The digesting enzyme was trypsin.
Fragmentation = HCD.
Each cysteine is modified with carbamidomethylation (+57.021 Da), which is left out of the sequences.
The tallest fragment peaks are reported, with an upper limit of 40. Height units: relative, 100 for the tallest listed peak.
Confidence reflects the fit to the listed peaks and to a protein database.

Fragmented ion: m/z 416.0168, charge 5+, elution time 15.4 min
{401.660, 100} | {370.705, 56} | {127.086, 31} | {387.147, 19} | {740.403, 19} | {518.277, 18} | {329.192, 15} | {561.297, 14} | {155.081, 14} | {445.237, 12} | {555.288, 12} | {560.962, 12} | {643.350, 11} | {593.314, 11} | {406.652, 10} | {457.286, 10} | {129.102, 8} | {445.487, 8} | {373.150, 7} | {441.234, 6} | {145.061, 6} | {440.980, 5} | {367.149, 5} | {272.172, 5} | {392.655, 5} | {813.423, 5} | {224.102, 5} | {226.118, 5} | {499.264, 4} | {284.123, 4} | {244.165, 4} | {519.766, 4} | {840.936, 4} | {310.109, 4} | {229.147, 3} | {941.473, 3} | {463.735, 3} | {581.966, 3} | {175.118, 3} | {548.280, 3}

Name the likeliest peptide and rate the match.
GPSGPQGIRGDKGEPGEKGPR
Chance of being right: 0.99

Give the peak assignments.
* 127.086 = a2
* 145.061 = internal SG
* 155.081 = b2
* 175.118 = y1
* 224.102 = b3-H2O
* 226.118 = internal PQ
* 229.147 = y4++
* 272.172 = y2
* 284.123 = internal GEP
* 329.192 = y3
* 370.705 = y7++
* 445.237 = b10-H2O++
* 457.286 = y4
* 463.735 = y9++
* 499.264 = y14+++
* 518.277 = y15+++
* 519.766 = prec++++
* 560.962 = y16+++
* 561.297 = y16+++ isotope
* 593.314 = y17+++
* 643.350 = y6
* 740.403 = y7
* 840.936 = y16++

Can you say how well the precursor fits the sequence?
Taking 416.0174 as the calculated m/z, the error equals -1.5 ppm.

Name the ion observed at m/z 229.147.
At m/z 229.147: y4++, corresponding to the last 4 residues (KGPR), charge 2+.

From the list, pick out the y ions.
y1, y2, y3, y4, y6, y7, y9, y14, y15, y16 and y17.